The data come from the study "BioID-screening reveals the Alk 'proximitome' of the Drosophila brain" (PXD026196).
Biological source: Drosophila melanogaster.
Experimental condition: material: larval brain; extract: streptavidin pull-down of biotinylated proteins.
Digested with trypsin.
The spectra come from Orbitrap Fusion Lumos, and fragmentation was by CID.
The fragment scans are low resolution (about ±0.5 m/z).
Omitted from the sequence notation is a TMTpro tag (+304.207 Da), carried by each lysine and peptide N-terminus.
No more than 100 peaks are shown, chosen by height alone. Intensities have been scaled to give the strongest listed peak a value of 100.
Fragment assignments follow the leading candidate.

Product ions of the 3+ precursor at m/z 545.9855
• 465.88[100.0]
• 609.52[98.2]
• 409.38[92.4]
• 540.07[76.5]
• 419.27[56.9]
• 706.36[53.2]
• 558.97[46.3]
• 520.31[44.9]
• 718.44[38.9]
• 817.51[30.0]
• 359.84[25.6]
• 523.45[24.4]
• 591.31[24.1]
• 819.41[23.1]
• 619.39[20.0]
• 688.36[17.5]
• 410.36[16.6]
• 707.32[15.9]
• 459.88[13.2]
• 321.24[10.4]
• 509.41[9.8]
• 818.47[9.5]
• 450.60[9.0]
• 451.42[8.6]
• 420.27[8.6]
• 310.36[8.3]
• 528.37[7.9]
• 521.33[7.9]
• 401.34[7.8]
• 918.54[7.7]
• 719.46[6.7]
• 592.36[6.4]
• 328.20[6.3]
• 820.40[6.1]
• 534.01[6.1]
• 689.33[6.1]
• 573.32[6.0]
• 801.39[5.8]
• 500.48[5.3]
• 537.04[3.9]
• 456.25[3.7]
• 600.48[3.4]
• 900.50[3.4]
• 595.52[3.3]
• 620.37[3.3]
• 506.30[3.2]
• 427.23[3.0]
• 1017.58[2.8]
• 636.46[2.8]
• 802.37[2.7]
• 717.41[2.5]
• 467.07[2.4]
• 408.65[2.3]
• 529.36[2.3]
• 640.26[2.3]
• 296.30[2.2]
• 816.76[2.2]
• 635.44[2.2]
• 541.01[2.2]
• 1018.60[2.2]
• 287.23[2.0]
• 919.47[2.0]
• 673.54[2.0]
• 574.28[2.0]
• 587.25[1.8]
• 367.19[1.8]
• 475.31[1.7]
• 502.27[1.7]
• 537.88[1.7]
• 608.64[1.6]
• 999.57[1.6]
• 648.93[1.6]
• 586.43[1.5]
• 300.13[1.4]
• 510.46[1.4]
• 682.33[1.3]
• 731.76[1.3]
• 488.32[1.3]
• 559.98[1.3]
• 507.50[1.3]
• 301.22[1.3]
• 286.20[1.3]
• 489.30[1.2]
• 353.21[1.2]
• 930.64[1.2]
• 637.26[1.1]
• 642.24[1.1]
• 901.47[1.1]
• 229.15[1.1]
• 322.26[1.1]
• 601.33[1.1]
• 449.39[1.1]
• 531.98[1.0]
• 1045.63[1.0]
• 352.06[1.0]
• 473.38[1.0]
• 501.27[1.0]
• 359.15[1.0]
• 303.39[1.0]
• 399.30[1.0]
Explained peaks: y5^2 (296.30), b3^2 (310.36), b4^2 (359.84), b5^2 (409.38), y3 or b1 (419.27), y8^2 (459.88), b6^2 (465.88), b2 (506.30), y9^2 (509.41), y4 (520.31), y4 M+1 (521.33), b7^2 (523.45), p-H2O^3 (540.07), b8^2 (558.97), y5-H2O (573.32), y5-H2O M+1 (574.28), y5 (591.31), y5 M+1 (592.36), y11^2 or b9^2 (609.52), b3 (619.39), b3 M+1 (620.37), y6-H2O (688.36), y6 (706.36), y6 M+1 (707.32), b4 (718.44), b4 M+1 (719.46), y7-H2O (801.39), b5 (817.51), b5 M+1 (818.47), y7 (819.41), y7 M+1 (820.40), y8-H2O (900.50), y8-H2O M+1 (901.47), y8 (918.54), y8 M+1 (919.47), y9 (1017.58), y9 M+1 (1018.60)
Best hit: NSIVVIDATPFR
Probability correct: 0.99
Alternative assignments: none close
PTMs: only the fixed ones | Chemical formula: C68[13C]7H123N17[15N]2O21 | Theoretical neutral mass: 1634.9316 Da | Precursor mass error: +1.8 ppm | Intensity explained: 83% | Bond coverage: 7 of 11 | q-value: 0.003 | Species: Drosophila melanogaster | Order not shown by the fragments: N1-S2, T9-R12